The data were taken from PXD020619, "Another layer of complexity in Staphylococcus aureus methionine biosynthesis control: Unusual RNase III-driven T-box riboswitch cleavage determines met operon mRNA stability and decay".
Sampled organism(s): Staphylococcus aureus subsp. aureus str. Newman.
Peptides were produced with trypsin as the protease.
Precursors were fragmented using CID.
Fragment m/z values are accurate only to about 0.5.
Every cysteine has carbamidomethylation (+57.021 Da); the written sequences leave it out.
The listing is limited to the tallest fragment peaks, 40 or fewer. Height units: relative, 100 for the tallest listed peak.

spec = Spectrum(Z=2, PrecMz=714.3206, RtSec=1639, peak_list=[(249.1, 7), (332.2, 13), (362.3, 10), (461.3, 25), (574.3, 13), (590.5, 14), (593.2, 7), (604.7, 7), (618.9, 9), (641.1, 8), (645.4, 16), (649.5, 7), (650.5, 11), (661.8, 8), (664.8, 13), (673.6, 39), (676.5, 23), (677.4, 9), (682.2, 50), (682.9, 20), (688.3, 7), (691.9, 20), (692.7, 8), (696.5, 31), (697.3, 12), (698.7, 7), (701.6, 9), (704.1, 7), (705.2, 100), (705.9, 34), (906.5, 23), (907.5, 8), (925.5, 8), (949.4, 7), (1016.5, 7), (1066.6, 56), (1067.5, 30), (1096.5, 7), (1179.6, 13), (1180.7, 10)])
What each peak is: 332.2 y4, 461.3 y5 +E, 574.3 y6 +I, 645.4 y7 +A, 906.5 y9 +NM[Oxidation], 1066.6 y10 +C, 1179.6 y11 +I, 590.5 y11^2+, 641.1 y12^2+ +T, 249.1 b2 +M[Oxidation]T, 362.3 b3 +I, 1096.5 b9, 949.4 b8-H2O, 705.2 prec-H2O^2+, 907.5 y9 M+1, 1067.5 y10 M+1, 1180.7 y11 M+1
Proposed peptides:
1. M[Oxidation]TICNM[Oxidation]AIEGGAK | 99%
Chemical formula: C56H98N16O21S3
Theoretical neutral mass: 1426.6255 Da
Intensity explained: 50%
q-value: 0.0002
Source protein: 3-isopropylmalate dehydratase large subunit (leuC, A6QIQ5)
Observed mass: 1426.627 Da
Residues whose order the peaks leave open: N5-M6, G10-K13